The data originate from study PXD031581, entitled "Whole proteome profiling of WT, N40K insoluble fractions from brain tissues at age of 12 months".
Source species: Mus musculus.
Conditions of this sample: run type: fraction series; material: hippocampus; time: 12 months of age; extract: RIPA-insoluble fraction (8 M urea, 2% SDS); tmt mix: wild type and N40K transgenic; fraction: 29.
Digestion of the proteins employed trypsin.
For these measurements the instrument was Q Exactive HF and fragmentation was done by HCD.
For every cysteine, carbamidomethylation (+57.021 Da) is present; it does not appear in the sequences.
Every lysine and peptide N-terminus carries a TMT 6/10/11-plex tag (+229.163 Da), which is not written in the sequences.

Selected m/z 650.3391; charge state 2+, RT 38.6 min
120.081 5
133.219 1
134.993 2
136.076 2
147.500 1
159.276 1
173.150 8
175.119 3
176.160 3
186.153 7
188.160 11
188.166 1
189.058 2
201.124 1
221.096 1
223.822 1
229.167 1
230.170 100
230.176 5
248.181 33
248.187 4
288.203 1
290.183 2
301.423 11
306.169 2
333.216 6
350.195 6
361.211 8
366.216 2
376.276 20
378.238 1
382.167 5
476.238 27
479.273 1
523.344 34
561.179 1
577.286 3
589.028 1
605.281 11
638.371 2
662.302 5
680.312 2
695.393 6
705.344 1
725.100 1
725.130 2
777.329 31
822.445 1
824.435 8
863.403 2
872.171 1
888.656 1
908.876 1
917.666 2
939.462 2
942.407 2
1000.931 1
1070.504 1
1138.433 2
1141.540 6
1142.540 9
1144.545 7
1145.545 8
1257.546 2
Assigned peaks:
230.170: whole tag
523.344: y2
777.329: b5
476.238: b2
376.276: y1
605.281: b3
361.211: b1
824.435: y5
333.216: a1
695.393: y4
662.302: b4
120.081: immonium F
577.286: a3
939.462: y6
638.371: y3
Assignment: MDEGN(deam)FK (99%)
PTMs: deamidation on N5 | Calculated monoisotopic mass: 1298.6582 Da | Mass error: +4.2 ppm | Explained intensity: 60% | Protein match: Neural cell adhesion molecule 1 (Ncam1, P13595) | Position in protein: 1023-1029 | Protein's organism: Mus musculus | Measured neutral mass: 1298.664 Da